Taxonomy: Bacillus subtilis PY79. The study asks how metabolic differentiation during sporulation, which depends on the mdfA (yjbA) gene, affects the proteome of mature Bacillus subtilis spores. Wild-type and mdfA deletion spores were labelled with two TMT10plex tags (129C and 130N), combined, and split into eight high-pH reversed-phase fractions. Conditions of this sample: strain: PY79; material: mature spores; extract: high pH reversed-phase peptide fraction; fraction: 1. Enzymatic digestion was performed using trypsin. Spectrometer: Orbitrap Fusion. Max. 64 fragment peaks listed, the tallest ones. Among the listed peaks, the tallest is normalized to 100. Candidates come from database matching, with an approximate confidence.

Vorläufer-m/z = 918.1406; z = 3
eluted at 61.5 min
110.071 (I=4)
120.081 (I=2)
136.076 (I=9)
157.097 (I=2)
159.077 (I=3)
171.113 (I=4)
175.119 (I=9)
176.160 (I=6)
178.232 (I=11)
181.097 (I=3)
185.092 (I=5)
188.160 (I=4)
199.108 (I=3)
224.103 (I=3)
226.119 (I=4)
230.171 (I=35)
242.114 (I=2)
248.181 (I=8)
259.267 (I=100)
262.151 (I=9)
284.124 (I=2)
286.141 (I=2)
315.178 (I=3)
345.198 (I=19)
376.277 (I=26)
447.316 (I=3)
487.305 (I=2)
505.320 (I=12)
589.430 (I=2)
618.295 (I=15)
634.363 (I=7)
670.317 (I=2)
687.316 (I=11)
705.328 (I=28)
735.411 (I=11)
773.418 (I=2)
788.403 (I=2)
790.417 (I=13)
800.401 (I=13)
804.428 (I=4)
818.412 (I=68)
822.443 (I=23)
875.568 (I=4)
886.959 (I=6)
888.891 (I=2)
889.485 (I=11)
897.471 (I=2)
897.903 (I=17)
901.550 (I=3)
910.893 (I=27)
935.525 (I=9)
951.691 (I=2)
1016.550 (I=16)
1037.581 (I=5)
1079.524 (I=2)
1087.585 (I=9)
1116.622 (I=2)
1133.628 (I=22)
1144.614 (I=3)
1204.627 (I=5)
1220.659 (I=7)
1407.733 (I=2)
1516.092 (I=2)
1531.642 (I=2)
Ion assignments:
376.277 y1 +K(+229.16)
505.320 y2 +E
634.363 y3 +E
735.411 y4 +T
822.443 y5 +S
935.525 y6 +L
1133.628 y8 +PT
1220.659 y9 +S
1204.627 y22(2+)
345.198 b1 +(+229.16)-N(+0.98)
618.295 b4 +GTD
705.328 b5 +S
818.412 b6 +L
1016.550 b8 +VV
1087.585 b9 +A
1144.614 b10 +G
487.305 y2-18
804.428 y5-18
687.316 b5-18
800.401 b6-18
790.417 a6
157.097 int. SP-28
159.077 int. GT
171.113 int. VA
181.097 int. PT-18
185.092 int. SP
199.108 int. PT
286.141 int. SPT
230.171 cleaved tag
Possible sequences:
1. (+229.16)-N(+0.98)GTDSLVVAGTTGESPTLSTEEK(+229.16) (99%)
Modified residues: a TMT 6/10/11-plex tag on the N-terminus, deamidation on N1 and a TMT 6/10/11-plex tag on K23
Chemical formula: C110[13C]8H196N26[15N]2O46
Precursor mass error: -2.5 ppm
Explained intensity: 58%
Backbone bonds with an ion: 15 of 22
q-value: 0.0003